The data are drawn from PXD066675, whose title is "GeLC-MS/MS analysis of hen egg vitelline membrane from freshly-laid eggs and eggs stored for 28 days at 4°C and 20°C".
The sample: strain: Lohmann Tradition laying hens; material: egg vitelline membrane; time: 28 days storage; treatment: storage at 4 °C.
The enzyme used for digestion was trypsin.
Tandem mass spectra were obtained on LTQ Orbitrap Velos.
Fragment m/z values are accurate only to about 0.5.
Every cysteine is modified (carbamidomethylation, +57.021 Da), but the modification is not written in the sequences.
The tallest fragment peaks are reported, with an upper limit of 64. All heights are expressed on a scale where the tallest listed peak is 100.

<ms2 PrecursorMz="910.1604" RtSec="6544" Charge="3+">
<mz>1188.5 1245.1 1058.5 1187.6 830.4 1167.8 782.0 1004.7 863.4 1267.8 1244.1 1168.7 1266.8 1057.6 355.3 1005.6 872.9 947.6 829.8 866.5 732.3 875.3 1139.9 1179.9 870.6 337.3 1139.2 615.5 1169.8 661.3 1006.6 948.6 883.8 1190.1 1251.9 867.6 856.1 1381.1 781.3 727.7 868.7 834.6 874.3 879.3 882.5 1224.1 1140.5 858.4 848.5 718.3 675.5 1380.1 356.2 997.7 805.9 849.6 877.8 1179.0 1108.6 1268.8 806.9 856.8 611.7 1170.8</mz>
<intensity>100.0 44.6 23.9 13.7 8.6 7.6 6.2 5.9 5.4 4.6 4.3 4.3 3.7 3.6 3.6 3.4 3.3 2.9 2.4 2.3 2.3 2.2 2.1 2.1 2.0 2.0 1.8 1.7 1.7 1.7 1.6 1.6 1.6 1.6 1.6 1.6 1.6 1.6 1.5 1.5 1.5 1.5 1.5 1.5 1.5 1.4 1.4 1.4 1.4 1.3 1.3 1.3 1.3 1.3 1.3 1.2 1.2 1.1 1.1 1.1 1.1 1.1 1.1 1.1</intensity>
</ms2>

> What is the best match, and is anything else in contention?
1) IKLPYPWVGTGHLVYGGYLYYIR (confidence 99%)

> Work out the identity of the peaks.
b3	355.3
b13++	732.3
b15++	863.4
y15++	866.5
a7	870.6
y22+++	872.9
y7	947.6
y7 isotope	948.6
y8	1004.7
y8 isotope	1005.6
y18++	1057.6
b19++	1058.5
y9	1167.8
y9 isotope	1168.7
y20++	1187.6
y21++	1244.1
y10	1266.8